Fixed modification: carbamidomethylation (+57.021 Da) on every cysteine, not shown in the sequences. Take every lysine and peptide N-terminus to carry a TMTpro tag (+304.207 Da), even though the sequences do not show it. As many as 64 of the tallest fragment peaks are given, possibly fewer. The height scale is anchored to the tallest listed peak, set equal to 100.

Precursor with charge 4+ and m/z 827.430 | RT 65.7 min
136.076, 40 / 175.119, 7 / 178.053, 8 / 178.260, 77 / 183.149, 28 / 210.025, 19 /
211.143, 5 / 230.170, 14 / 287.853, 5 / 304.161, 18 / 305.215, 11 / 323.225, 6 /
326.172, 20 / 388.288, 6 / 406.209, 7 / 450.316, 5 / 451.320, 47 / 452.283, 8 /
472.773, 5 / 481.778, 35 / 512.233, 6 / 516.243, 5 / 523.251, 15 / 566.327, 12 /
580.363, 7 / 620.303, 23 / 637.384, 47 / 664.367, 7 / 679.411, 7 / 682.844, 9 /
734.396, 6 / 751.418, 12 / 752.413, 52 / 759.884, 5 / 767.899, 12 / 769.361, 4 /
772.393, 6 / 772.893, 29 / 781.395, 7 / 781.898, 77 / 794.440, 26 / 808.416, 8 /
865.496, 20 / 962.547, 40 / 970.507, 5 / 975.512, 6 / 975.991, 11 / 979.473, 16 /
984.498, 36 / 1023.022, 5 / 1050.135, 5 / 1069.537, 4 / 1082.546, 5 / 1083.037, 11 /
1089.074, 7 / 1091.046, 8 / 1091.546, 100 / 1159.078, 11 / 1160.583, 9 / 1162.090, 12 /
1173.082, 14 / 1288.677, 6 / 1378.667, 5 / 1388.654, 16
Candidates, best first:
* FNIDGNNERPTPPPNVDYPLDGEK: confident, 99%
PTMs: only the fixed ones; Monoisotopic mass: 3305.6814 Da; Share of listed intensity explained: 69%; Bonds covered: 14 of 23; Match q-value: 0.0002; From protein: Actin-related protein 10 (Actr10, Q9QZB7); Protein positions: 231-254; Species: Mus musculus; Neutral mass: 3305.691 Da
What each peak is: imm(Y) (136.076); internal PL-CO (183.149); internal PL (211.143); intact tag (305.215); internal PLD (326.172); internal PPPN (406.209); y1 (451.320); b1 (452.283); y6-H2O(2+) (472.773); y6(2+) (481.778); internal PLDGE (512.233); internal PPNVD (523.251); b2 (566.327); y2 (580.363); internal PPPNVD (620.303); y3 (637.384); b3 (679.411); b9(2+) (682.844); y4-H2O (734.396); y4 (752.413); b11-H2O(2+) (772.893); b11(2+) (781.898); b4 (794.440); y5 (865.496); y6 (962.547); b15-NH3(2+) (975.991); b15(2+) (984.498); b17-H2O(2+) (1082.546); b17-NH3(2+) (1083.037); b17(2+) (1091.546); b18(2+) (1173.082)

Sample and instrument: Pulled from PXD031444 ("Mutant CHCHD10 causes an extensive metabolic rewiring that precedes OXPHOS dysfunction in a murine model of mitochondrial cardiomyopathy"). Organism of origin: Mus musculus. Experimental condition: material: heart. Digested with trypsin. Instrument and fragmentation method: Orbitrap Fusion Lumos, HCD.